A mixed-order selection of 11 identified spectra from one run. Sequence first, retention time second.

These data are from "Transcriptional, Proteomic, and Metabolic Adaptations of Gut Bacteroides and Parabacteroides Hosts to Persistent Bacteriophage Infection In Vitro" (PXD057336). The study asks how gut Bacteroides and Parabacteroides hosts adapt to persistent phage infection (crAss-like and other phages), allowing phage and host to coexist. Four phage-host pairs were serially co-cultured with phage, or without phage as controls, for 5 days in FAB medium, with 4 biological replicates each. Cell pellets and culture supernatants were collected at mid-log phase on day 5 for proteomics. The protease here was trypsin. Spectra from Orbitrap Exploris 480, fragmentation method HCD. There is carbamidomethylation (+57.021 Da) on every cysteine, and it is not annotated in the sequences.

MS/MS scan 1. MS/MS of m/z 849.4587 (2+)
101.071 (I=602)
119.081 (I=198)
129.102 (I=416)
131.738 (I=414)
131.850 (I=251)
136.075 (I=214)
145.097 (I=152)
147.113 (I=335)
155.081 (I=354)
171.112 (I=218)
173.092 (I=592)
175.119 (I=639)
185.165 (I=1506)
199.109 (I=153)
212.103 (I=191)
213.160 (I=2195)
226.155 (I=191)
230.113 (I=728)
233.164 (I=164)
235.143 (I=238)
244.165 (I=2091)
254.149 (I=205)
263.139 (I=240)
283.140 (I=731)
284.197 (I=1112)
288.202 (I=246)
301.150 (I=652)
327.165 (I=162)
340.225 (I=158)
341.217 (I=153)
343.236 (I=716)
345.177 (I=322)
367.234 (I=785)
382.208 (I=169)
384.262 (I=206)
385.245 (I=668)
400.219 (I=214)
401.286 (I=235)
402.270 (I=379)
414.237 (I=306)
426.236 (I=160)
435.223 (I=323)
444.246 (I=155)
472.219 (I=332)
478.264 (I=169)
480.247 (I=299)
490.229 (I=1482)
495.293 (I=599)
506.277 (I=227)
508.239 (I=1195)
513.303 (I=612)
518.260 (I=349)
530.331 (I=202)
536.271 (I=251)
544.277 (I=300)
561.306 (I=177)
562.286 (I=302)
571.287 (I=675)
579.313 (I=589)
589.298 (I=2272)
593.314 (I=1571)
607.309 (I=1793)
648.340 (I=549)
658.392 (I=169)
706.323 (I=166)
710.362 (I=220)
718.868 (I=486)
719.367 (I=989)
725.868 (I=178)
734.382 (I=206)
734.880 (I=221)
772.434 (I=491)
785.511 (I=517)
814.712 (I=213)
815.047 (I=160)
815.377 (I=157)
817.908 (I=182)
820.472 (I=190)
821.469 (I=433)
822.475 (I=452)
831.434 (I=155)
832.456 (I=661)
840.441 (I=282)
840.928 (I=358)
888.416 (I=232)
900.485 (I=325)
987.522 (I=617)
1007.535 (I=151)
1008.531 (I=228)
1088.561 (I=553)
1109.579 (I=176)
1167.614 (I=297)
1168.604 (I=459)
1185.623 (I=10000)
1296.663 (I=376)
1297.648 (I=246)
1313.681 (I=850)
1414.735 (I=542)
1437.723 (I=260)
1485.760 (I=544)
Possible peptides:
#1 LVATQPTSQNQELLR, 0.99
Fragment ions: 101.071 imm(Q); 145.097 int. AT-CO; 155.081 int. AT-H2O; 171.112 int. VA; 173.092 int. AT; 175.119 y(1); 185.165 a(2); 199.109 int. PT; 212.103 int. TQ-H2O; 213.160 b(2); 230.113 int. TQ; 283.140 int. ATQ-H2O; 284.197 b(3); 288.202 y(2); 301.150 int. ATQ; 327.165 int. TQP; 367.234 b(4)-H2O; 384.262 y(3)-NH3; 385.245 b(4); 400.219 int. VATQ; 401.286 y(3); 495.293 b(5)-H2O; 513.303 b(5); 530.331 y(4); 536.271 y(9)-NH3²⁺; 593.314 y(10)²⁺; 648.340 y(11)-H2O²⁺; 658.392 y(5); 734.382 y(13)-H2O²⁺; 734.880 y(13)-NH3²⁺; 772.434 y(6); 900.485 y(7); 987.522 y(8); 1088.561 y(9); 1167.614 y(10)-H2O; 1168.604 b(11); 1185.623 y(10); 1296.663 y(11)-NH3; 1297.648 b(12); 1313.681 y(11); 1414.735 y(12); 1485.760 y(13)
RT (min): 56.2

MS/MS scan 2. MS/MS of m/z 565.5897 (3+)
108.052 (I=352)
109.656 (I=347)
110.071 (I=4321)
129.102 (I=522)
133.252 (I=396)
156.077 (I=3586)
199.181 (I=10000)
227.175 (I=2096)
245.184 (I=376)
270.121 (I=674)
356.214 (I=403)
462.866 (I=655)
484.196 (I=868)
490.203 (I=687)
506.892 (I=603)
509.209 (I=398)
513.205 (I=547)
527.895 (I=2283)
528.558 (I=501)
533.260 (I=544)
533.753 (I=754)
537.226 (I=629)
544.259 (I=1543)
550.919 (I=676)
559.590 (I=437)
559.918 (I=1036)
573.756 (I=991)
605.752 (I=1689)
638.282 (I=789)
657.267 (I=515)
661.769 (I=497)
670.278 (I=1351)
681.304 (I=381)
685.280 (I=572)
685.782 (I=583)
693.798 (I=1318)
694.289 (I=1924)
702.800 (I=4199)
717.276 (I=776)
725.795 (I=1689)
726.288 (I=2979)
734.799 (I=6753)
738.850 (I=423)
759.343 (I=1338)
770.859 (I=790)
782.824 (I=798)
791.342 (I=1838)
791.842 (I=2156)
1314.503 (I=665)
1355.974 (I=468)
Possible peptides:
#1 LIEEHQRM[Oxidation]EENNH, 0.99
Fragment ions: 110.071 imm(H); 156.077 y(1); 199.181 a(2); 227.175 b(2); 270.121 y(2); 356.214 b(3); 490.203 y(11)³⁺; 513.205 y(4); 527.895 y(12)³⁺; 537.226 y(8)²⁺; 544.259 precursor-CH4SO³⁺; 559.590 precursor-H2O³⁺; 559.918 precursor-NH3³⁺; 573.756 y(9)-CH4SO²⁺; 605.752 y(9)²⁺; 638.282 y(10)-CH4SO²⁺; 661.769 y(10)-NH3²⁺; 670.278 y(10)²⁺; 702.800 y(11)-CH4SO²⁺; 725.795 y(11)-H2O²⁺; 726.288 y(11)-NH3²⁺; 734.799 y(11)²⁺; 759.343 y(12)-CH4SO²⁺; 782.824 y(12)-NH3²⁺; 791.342 y(12)²⁺; 791.842 y(12)²⁺ isotope
RT (min): 32.3

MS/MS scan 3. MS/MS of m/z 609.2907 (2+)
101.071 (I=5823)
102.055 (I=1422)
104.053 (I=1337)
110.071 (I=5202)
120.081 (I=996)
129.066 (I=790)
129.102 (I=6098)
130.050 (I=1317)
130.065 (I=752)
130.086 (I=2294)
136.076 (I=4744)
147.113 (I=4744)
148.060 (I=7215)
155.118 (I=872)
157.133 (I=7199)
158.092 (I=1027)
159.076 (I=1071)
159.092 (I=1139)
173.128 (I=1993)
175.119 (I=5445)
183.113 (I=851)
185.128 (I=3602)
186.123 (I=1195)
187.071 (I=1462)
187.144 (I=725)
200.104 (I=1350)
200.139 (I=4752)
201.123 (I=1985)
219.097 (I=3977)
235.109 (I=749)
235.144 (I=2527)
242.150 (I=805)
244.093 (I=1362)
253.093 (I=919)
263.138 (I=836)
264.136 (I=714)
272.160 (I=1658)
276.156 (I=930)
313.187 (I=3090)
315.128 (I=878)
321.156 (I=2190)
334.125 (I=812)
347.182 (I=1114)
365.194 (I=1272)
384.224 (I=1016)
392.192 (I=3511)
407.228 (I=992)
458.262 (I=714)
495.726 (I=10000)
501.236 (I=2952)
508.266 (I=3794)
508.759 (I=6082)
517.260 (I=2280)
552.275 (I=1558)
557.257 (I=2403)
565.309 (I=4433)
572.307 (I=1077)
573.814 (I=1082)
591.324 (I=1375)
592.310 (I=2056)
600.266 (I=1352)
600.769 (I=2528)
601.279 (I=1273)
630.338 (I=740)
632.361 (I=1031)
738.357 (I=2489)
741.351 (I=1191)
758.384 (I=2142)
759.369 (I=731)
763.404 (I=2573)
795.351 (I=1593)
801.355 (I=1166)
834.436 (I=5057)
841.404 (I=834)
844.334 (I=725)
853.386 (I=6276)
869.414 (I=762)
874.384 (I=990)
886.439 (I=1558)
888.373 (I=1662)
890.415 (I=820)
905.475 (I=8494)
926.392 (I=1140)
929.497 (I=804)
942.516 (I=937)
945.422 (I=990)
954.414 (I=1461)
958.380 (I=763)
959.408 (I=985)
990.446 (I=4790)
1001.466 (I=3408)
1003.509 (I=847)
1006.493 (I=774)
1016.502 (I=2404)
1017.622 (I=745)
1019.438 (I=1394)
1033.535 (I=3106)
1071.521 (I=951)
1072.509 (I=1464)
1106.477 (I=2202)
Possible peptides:
#1 NLHDFNCGLK, 0.99
Fragment ions: 110.071 imm(H); 120.081 imm(F); 129.102 y(1)-H2O; 130.086 y(1)-NH3; 147.113 y(1); 200.139 a(2); 347.182 b(3)-H2O; 365.194 b(3); 495.726 y(8)²⁺; 738.357 y(6); 853.386 y(7); 958.380 b(8); 990.446 y(8)
Likely also present: LSKENWGADAE (2+), giving 148.060 y(1); 201.123 b(2); 219.097 y(2); 334.125 y(3); 458.262 b(4); 572.307 b(5); 758.384 b(6); 886.439 b(8); 1001.466 b(9); 1019.438 y(9); 1072.509 b(10); 1106.477 y(10)
RT (min): 45.1

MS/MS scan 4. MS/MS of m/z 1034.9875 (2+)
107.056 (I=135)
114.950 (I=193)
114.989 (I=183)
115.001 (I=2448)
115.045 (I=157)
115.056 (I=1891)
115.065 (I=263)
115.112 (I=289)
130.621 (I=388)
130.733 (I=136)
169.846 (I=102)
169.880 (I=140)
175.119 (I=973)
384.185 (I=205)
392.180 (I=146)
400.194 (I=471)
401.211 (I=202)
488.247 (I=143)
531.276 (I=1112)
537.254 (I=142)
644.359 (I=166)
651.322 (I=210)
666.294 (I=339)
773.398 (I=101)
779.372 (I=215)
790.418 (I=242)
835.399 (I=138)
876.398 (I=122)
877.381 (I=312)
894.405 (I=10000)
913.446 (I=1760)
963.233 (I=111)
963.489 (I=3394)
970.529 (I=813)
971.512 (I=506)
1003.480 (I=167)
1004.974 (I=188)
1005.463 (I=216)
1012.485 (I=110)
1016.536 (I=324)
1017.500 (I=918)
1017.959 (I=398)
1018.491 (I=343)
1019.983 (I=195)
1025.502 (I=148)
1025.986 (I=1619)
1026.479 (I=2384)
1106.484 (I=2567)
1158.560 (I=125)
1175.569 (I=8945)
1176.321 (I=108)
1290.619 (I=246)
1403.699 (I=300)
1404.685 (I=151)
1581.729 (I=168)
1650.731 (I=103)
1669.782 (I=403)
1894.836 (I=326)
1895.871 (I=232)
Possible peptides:
#1 GADRHEIDPDGGYVVSPER, 0.99
Fragment ions: 175.119 y(1); 384.185 y(3)-NH3; 400.194 b(4); 401.211 y(3); 488.247 y(4); 537.254 b(5); 666.294 b(6); 779.372 b(7); 835.399 y(15)²⁺; 876.398 b(8)-H2O; 877.381 b(8)-NH3; 894.405 b(8); 913.446 y(16)²⁺; 963.489 y(9); 1025.986 precursor-H2O²⁺; 1026.479 precursor-NH3²⁺; 1106.484 b(10); 1175.569 y(11); 1581.729 b(15); 1669.782 y(15)
RT (min): 48.7

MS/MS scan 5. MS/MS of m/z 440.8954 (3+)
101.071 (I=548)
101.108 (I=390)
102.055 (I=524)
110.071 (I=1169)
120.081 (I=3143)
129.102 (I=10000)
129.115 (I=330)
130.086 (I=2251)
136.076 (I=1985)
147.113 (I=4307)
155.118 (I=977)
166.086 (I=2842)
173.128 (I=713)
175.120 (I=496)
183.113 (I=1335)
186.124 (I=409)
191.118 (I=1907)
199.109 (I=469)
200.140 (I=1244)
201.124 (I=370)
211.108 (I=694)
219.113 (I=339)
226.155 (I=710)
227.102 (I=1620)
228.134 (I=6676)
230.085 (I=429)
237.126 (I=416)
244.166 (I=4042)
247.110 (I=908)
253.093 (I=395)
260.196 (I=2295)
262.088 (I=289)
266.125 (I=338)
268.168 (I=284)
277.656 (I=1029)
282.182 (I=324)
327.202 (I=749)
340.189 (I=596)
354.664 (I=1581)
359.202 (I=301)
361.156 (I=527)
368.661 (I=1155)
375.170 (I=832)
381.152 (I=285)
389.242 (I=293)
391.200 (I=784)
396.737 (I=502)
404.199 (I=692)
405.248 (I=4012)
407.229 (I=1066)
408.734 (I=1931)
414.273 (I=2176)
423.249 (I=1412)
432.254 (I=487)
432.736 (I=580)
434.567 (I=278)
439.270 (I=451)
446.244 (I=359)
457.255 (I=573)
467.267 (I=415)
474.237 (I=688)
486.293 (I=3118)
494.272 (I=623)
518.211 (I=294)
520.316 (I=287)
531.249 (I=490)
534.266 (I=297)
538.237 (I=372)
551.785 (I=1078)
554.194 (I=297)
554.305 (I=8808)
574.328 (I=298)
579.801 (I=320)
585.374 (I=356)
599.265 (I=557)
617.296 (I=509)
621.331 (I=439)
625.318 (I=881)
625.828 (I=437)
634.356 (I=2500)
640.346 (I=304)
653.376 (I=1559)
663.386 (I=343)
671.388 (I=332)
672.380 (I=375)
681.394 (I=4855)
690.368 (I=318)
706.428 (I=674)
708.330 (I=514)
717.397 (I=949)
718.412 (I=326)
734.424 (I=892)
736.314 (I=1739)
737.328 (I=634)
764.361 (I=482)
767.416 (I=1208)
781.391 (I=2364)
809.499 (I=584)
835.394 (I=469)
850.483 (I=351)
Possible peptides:
#1 AFDHQHVPEIK, 0.99
Fragment ions: 101.071 imm(Q); 101.108 imm(K); 102.055 imm(E); 110.071 imm(H); 120.081 imm(F); 129.102 y(1)-H2O; 130.086 y(1)-NH3; 147.113 y(1); 191.118 a(2); 219.113 b(2); 260.196 y(2); 340.189 int. PEI; 368.661 b(6)²⁺; 381.152 int. DHQ; 389.242 y(3); 486.293 y(4); 494.272 y(8)²⁺; 518.211 int. DHQH; 531.249 b(9)²⁺; 551.785 y(9)²⁺; 599.265 b(5); 625.318 y(10)²⁺; 736.314 b(6); 835.394 b(7); 850.483 y(7)
Likely also present: INVPANPR (2+), giving 175.120 y(1); 228.134 b(2); 327.202 b(3); 457.255 y(4); 554.305 y(5); 653.376 y(6); 767.416 y(7)
RT (min): 42.6

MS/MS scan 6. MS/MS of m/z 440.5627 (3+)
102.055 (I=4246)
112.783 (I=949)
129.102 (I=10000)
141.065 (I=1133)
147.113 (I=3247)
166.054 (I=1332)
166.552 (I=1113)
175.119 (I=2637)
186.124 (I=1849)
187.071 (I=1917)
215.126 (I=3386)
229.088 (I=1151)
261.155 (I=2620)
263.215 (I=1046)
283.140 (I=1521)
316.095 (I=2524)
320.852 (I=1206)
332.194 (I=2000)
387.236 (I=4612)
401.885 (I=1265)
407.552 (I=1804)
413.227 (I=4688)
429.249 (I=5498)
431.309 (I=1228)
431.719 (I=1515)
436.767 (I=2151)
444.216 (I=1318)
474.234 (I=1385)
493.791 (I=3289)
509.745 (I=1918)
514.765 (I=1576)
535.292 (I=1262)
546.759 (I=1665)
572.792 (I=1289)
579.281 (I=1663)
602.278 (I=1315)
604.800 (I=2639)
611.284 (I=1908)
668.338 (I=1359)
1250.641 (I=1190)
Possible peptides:
#1 EGM[Oxidation]NVNLDKKR, 0.99
Fragment ions: 102.055 a(1); 175.119 y(1); 187.071 b(2); 316.095 b(3)-H2O; 387.236 y(6)²⁺; 431.309 y(3); 436.767 y(7)²⁺; 493.791 y(8)²⁺
RT (min): 33.4

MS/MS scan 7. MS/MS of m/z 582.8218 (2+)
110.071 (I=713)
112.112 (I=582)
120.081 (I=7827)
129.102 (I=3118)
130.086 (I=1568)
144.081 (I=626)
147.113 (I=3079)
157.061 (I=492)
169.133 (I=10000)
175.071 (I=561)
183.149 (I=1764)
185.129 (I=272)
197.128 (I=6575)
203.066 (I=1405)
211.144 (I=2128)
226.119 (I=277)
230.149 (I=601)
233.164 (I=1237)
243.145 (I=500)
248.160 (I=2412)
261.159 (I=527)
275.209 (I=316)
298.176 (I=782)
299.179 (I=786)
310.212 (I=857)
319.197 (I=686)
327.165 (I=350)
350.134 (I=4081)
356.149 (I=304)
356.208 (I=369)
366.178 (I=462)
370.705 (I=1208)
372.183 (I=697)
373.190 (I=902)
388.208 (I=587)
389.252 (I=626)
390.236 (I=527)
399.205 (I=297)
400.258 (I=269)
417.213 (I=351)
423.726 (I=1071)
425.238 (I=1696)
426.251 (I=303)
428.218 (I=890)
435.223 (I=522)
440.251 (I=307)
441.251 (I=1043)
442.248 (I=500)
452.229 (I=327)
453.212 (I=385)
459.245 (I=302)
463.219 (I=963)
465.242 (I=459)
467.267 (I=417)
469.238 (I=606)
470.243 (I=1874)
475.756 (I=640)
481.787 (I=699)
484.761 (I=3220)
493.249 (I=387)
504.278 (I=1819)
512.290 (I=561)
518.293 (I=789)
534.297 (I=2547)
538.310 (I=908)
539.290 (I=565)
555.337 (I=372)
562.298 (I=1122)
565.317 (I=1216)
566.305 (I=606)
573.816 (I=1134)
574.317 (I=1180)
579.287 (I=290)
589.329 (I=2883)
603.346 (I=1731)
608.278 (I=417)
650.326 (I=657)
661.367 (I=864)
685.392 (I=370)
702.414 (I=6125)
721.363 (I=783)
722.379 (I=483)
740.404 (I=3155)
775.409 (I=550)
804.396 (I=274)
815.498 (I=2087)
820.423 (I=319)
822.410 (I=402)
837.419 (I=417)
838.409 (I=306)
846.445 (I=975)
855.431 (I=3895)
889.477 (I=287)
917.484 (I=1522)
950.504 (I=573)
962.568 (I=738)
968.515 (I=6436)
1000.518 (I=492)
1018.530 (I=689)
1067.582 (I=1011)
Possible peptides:
#1 SDFILAENKK, 0.90
Fragment ions: 120.081 imm(F); 129.102 y(1)-H2O; 130.086 y(1)-NH3; 147.113 y(1); 175.071 a(2); 203.066 b(2); 275.209 y(2); 350.134 b(3); 389.252 y(3); 435.223 a(4); 463.219 b(4); 481.787 y(8)²⁺; 518.293 y(4); 573.816 precursor-H2O²⁺; 574.317 precursor-H2O²⁺ isotope; 589.329 y(5); 685.392 y(6)-NH3; 702.414 y(6); 815.498 y(7); 962.568 y(8); 1000.518 b(9)-H2O
RT (min): 45.9

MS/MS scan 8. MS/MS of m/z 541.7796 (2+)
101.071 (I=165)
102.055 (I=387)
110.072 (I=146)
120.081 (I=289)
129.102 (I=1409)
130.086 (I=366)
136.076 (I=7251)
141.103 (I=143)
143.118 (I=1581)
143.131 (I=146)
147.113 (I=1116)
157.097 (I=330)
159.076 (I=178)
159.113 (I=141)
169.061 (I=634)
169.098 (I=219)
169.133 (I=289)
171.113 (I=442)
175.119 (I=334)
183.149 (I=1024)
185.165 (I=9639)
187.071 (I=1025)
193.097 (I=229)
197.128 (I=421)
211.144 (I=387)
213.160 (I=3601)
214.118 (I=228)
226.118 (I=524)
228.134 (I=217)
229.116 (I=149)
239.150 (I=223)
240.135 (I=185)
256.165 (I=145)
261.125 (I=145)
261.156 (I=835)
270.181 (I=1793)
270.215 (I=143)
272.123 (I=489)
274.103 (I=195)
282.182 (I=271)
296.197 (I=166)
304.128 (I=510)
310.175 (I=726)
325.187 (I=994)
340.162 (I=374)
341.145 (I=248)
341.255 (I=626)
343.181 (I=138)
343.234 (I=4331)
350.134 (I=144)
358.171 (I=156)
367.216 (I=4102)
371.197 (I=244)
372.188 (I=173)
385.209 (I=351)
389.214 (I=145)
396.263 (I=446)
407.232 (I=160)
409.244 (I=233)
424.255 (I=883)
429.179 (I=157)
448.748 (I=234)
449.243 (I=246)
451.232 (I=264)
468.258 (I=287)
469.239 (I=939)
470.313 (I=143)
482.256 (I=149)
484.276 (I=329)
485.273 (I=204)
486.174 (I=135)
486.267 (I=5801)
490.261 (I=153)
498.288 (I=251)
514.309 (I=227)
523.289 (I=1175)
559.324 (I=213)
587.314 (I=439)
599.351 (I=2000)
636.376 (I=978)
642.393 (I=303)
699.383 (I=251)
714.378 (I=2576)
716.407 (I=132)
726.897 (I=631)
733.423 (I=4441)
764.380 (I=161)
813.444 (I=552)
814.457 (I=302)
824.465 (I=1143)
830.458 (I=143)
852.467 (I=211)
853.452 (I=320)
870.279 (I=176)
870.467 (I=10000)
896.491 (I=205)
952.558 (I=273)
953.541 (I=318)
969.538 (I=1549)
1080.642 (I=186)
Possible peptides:
#1 EGYPINVYK, 0.99
Fragment ions: 102.055 a(1); 129.102 y(1)-H2O; 130.086 y(1)-NH3; 136.076 imm(Y); 147.113 y(1); 159.076 a(2); 169.061 b(2)-H2O; 187.071 b(2); 310.175 y(2); 325.187 int. PIN; 350.134 b(3); 367.216 y(6)²⁺; 409.244 y(3); 424.255 int. PINV; 429.179 b(4)-H2O; 448.748 y(7)²⁺; 523.289 y(4); 587.314 int. PINVY; 636.376 y(5); 733.423 y(6); 896.491 y(7)
Likely also present: IVGVDLPQNK (2+), giving 213.160 b(2); 261.156 y(2); 270.181 b(3); 389.214 y(3); 484.276 b(5); 486.267 y(4); 599.351 y(5); 714.378 y(6); 813.444 y(7); 870.467 y(8); 969.538 y(9)
RT (min): 57.1

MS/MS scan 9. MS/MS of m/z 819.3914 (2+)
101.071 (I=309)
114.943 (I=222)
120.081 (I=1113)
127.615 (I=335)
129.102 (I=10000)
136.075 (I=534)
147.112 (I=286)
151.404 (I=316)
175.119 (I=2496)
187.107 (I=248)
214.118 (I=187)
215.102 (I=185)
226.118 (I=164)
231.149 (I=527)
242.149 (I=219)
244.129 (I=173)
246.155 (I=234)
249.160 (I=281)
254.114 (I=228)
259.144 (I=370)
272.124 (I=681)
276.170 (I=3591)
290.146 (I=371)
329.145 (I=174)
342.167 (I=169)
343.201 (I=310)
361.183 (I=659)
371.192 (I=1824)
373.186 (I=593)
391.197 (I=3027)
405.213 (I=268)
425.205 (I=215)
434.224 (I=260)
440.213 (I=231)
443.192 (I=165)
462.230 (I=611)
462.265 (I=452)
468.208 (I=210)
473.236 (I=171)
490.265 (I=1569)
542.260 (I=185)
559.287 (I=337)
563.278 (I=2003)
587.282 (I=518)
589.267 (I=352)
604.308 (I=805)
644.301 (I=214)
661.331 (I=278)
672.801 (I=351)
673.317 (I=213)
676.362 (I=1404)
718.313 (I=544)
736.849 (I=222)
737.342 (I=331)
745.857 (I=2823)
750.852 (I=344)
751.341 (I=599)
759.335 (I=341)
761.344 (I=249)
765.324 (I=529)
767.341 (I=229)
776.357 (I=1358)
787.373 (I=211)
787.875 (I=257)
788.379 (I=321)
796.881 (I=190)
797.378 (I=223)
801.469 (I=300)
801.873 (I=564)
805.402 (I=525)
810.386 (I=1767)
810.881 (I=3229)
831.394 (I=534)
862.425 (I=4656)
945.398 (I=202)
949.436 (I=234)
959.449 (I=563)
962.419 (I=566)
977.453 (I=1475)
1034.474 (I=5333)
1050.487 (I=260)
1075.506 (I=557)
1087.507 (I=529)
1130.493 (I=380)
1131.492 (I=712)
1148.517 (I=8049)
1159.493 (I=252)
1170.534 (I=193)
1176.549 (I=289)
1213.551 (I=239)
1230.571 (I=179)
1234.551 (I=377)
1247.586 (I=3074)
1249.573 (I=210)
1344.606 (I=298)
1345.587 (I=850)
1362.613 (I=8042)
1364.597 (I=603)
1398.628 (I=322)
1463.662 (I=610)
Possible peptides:
#1 FKDVNGDGEITTADR, 0.99
Fragment ions: 120.081 imm(F); 175.119 y(1); 187.107 int. DV-CO; 214.118 int. VN; 215.102 int. DV; 244.129 int. KD; 259.144 b(2)-NH3; 276.170 b(2); 290.146 y(2); 329.145 int. DVN; 361.183 y(3); 373.186 b(3)-H2O; 391.197 b(3); 462.230 y(4); 473.236 b(4)-NH3; 490.265 b(4); 563.278 y(5); 587.282 b(5)-NH3; 604.308 b(5); 644.301 b(6)-NH3; 661.331 b(6); 672.801 y(13)-H2O²⁺; 676.362 y(6); 736.849 y(14)-H2O²⁺; 737.342 y(14)-NH3²⁺; 745.857 y(14)²⁺; 759.335 b(7)-NH3; 776.357 b(7); 788.379 y(7)-NH3; 805.402 y(7); 810.386 precursor-H2O²⁺; 810.881 precursor-NH3²⁺; 862.425 y(8); 945.398 b(9)-NH3; 959.449 y(9)-H2O; 962.419 b(9); 977.453 y(9); 1034.474 y(10); 1075.506 b(10); 1131.492 y(11)-NH3; 1148.517 y(11); 1176.549 b(11); 1247.586 y(12); 1344.606 y(13)-H2O; 1345.587 y(13)-NH3; 1362.613 y(13); 1463.662 b(14)
RT (min): 42.9

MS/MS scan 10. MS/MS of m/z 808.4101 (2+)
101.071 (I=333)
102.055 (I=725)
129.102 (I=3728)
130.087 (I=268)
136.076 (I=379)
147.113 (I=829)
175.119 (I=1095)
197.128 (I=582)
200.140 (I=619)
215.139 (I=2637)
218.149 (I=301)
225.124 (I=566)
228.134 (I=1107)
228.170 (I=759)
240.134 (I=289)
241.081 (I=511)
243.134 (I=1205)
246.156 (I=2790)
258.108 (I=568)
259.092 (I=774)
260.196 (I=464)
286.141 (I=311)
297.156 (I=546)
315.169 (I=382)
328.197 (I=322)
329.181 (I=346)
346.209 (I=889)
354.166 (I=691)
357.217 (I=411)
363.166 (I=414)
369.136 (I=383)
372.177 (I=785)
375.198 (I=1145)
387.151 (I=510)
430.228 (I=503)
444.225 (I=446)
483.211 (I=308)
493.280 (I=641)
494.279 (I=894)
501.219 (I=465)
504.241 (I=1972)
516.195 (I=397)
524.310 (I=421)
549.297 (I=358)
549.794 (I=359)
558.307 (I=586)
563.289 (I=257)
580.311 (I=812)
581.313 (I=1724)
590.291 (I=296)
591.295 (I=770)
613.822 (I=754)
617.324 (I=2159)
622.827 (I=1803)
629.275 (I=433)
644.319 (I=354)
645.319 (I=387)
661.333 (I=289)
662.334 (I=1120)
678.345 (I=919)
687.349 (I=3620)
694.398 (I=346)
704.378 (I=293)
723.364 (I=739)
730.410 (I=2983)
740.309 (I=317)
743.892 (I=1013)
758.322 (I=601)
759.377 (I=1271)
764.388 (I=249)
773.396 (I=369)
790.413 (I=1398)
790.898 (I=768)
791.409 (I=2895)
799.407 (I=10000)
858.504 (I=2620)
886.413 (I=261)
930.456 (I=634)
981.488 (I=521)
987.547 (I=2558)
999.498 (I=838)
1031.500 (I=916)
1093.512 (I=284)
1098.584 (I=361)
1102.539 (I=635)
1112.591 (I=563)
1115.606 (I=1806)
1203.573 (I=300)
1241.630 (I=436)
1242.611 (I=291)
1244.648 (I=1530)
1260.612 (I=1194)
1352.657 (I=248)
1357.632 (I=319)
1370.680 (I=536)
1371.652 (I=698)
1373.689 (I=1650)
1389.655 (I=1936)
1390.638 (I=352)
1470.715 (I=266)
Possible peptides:
#1 EIEEQEKLIEEAR, 0.99
Fragment ions: 101.071 imm(Q); 102.055 a(1); 175.119 y(1); 215.139 a(2); 225.124 b(2)-H2O; 241.081 int. EE-H2O; 243.134 b(2); 246.156 y(2); 258.108 int. EQ; 259.092 int. EE; 354.166 b(3)-H2O; 372.177 b(3); 375.198 y(3); 387.151 int. EEQ; 483.211 b(4)-H2O; 494.279 y(8)²⁺; 501.219 b(4); 504.241 y(4); 516.195 int. EEQE; 549.297 y(9)-H2O²⁺; 549.794 y(9)-NH3²⁺; 558.307 y(9)²⁺; 613.822 y(10)-H2O²⁺; 617.324 y(5); 622.827 y(10)²⁺; 629.275 b(5); 678.345 y(11)-H2O²⁺; 687.349 y(11)²⁺; 730.410 y(6); 740.309 b(6)-H2O; 743.892 y(12)²⁺; 758.322 b(6); 799.407 precursor-H2O²⁺; 858.504 y(7); 886.413 b(7); 981.488 b(8)-H2O; 987.547 y(8); 999.498 b(8); 1098.584 y(9)-NH3; 1112.591 b(9); 1115.606 y(9); 1241.630 b(10); 1244.648 y(10); 1352.657 b(11)-H2O; 1370.680 b(11); 1373.689 y(11)
Likely also present: VKEGTATGSFDTYLK (2+), giving 147.113 y(1); 228.170 b(2); 260.196 y(2); 524.310 y(4); 930.456 y(8); 1031.500 y(9); 1093.512 b(11); 1102.539 y(10); 1260.612 y(12); 1357.632 b(13); 1389.655 y(13); 1470.715 b(14)
RT (min): 53.5

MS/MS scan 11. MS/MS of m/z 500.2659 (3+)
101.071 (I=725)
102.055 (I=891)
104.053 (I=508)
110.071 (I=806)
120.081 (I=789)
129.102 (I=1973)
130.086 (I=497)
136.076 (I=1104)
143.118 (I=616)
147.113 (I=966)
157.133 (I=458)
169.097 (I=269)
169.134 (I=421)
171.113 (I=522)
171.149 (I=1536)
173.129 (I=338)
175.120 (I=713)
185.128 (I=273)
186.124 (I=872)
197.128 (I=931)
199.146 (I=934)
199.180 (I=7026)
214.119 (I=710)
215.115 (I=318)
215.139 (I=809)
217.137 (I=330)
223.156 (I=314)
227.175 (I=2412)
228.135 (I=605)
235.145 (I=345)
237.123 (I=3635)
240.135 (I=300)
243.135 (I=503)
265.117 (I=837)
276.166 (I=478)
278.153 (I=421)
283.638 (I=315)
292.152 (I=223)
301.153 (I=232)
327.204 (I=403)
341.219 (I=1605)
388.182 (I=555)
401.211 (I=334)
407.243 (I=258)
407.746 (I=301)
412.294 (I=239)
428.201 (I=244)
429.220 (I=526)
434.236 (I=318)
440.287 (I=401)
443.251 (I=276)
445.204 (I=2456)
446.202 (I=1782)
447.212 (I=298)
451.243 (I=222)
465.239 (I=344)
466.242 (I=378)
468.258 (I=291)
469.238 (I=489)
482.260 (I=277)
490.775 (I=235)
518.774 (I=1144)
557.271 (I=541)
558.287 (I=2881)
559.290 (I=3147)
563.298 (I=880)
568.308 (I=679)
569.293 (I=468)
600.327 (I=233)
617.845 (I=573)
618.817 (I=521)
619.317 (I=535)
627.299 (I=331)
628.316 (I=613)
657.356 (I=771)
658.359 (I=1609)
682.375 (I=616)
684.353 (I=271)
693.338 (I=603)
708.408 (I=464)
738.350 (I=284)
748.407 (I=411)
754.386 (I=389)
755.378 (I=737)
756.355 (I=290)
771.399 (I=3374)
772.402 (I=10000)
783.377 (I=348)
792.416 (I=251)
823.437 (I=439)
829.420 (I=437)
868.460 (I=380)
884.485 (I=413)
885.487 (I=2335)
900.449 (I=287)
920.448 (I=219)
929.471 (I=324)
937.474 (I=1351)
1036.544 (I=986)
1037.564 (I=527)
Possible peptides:
#1 TYVVVNDYEKLR, 0.99
Fragment ions: 102.055 imm(E); 136.076 imm(Y); 175.120 y(1); 237.123 a(2); 265.117 b(2); 469.238 y(7)²⁺; 518.774 y(8)²⁺; 568.308 y(9)²⁺; 617.845 y(10)²⁺; 658.359 b(6)-H2O; 708.408 y(5); 823.437 y(6); 920.448 y(7)-NH3; 937.474 y(7); 1036.544 y(8)
Likely also present: SRGQQAIEPVHVMQGVMK (4+), giving 147.113 y(1); 278.153 y(2); 429.220 b(4); 628.316 b(6); 792.416 y(7); 929.471 y(8)
RT (min): 56.7